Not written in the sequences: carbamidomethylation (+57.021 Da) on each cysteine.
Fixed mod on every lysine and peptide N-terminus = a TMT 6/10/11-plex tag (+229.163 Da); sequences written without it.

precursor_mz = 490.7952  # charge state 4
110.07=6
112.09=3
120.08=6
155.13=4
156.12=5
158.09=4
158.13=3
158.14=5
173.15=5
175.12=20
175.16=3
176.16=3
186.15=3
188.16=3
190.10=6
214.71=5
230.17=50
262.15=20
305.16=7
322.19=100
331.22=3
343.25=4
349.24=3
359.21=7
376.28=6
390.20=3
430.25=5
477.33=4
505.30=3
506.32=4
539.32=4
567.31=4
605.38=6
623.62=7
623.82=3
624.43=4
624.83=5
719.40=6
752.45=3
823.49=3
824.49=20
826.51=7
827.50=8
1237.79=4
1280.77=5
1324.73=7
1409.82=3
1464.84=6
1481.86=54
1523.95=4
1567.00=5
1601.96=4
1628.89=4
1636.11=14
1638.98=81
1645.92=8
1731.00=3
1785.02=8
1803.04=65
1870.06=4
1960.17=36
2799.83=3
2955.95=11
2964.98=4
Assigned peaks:
mz,ion
175.12,y1 +R
322.19,y2 +F
1601.96,y9
359.21,b1 +E
430.25,b2 +A
567.31,b3 +H
1523.95,b7
1638.98,b8 +D
158.09,y1-17
305.16,y2-17
331.22,a1
539.32,a3
1960.17,precursor
110.07,immonium H
112.09,immonium R-17
120.08,immonium F
230.17,tag ion
Peptide call: EAHKLKEDFR
P(correct): 0.99
Close rivals: -
Modifications: only the fixed ones
Elemental formula: C80[13C]12H149N20[15N]3O23
Error: +0.3 ppm
Explained intensity: 48%
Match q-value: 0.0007
Neutral mass: 1959.152 Da
Order not fixed by the main ion series: K4-E7

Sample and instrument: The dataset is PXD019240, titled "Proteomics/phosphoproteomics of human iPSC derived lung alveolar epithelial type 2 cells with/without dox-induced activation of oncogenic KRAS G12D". This sample is of Homo sapiens origin. Digest: trypsin. MS used: Q Exactive HF-X. The peak lists were processed by MaxQuant, which moves fragments of known charge to their 1+ m/z.